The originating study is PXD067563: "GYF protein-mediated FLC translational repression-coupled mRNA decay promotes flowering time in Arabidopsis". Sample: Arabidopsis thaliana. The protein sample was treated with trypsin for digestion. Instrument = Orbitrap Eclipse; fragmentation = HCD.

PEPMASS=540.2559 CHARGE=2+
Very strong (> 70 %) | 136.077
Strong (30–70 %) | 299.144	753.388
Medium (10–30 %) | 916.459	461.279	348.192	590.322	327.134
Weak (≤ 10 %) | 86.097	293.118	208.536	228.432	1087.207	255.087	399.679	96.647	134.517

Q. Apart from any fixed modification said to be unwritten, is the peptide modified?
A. No, nothing to report.

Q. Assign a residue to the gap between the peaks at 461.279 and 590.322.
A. The difference is 129.043, which corresponds to glutamate (E), residue mass 129.043.

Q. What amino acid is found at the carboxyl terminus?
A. K (lysine).

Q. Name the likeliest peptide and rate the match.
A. YYYEIGSGK
ID confidence: confident, 99%

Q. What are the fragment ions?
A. 348.192 -> y4 | 461.279 -> y5 | 590.322 -> y6 | 753.388 -> y7 | 916.459 -> y8 | 327.134 -> b2 | 299.144 -> a2 | 293.118 -> int. YE | 86.097 -> L/I immonium | 136.077 -> Y immonium

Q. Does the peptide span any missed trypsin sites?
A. Zero missed sites.

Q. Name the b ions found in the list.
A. b2.